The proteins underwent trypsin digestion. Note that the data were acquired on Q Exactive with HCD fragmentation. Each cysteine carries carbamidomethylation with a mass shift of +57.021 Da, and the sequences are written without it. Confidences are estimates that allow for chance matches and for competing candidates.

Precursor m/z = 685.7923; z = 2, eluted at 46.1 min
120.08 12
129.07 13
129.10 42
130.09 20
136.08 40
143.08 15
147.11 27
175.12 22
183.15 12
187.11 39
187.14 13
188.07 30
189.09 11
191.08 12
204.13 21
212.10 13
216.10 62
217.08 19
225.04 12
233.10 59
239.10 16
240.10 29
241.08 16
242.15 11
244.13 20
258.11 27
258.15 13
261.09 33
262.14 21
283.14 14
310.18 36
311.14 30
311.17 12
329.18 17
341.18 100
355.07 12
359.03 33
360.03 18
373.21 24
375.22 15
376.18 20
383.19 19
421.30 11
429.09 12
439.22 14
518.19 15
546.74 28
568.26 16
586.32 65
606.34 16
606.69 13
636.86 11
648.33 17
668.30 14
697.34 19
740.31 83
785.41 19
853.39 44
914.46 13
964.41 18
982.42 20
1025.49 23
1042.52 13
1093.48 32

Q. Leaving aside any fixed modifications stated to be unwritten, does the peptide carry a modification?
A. None to report.

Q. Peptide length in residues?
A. Number of residues: 11.

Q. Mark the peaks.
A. 147.11 (y(1) +K); 310.18 (y(2) +Y); 439.22 (y(3) +E); 568.26 (y(4) +E); 740.31 (y(6) +GD); 853.39 (y(7) +L); 982.42 (y(8) +E); 261.09 (b(2) +ME); 518.19 (b(4) +QE); 129.10 (y(1)-H2O); 130.09 (y(1)-NH3); 964.41 (y(8)-H2O); 1093.48 (y(9)-NH3); 546.74 (y(9)-H2O++); 233.10 (a(2)); 136.08 (immonium Y)

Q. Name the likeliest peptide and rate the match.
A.
#1 MEQELGDEEYK, high

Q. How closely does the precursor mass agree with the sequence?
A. The theoretical value, m/z 685.7927, yields a relative error of -0.5 ppm.

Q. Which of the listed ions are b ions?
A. b2 and b4.

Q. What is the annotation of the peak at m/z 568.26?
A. The peak at m/z 568.26 is the ion y(4), which here means the last 4 residues (EEYK), charge 1+.

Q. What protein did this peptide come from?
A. Guanine nucleotide exchange protein SMCR8 (SMCR8, Q8TEV9), residues 429 to 439.